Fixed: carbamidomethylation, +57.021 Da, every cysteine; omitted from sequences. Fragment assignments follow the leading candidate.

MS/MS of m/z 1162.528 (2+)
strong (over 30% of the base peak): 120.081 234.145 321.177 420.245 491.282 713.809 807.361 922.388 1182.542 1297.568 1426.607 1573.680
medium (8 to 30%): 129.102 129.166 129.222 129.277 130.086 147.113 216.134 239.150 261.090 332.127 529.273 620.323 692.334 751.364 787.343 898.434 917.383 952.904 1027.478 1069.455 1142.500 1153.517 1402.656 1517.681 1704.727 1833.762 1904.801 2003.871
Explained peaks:
- 147.113: y1
- 234.145: y2
- 321.177: y3
- 420.245: y4
- 491.282: y5
- 620.323: y6
- 751.364: y7
- 898.434: y8
- 1027.478: y9
- 1142.500: y10
- 1402.656: y12
- 1517.681: y13
- 529.273: b5
- 692.334: b6
- 807.361: b7
- 922.388: b8
- 1069.455: b9
- 1182.542: b10
- 1297.568: b11
- 1426.607: b12
- 713.809: b12^2
- 1573.680: b13
- 787.343: b13^2
- 1704.727: b14
- 1833.762: b15
- 917.383: b15^2
- 1904.801: b16
- 952.904: b16^2
- 2003.871: b17
- 129.102: y1-H2O
- 130.086: y1-NH3
- 216.134: y2-H2O
- 239.150: b2-NH3
- 1153.517: prec-H2O^2
- 261.090: int(ME)
- 332.127: int(MEA)
- 120.081: imm(F)
Sequence: VRGSEYDDFLDEFMEAVSSK - 99%
Modified residues: none
Intensity explained: 96%
Backbone bonds with an ion: 15 of 19
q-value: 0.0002
Species: Homo sapiens
Measured neutral mass: 2323.041 Da
Residues the ladder does not order: V1-E5

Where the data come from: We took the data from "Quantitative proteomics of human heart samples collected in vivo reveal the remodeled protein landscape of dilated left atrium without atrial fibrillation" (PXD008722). Source species: Homo sapiens. Sample conditions: material: right atrium biopsy; clinical group: mitral valve regurgitation; fraction: 9. Proteins were subjected to digestion with trypsin. For these measurements the instrument was Q Exactive and fragmentation was done by HCD.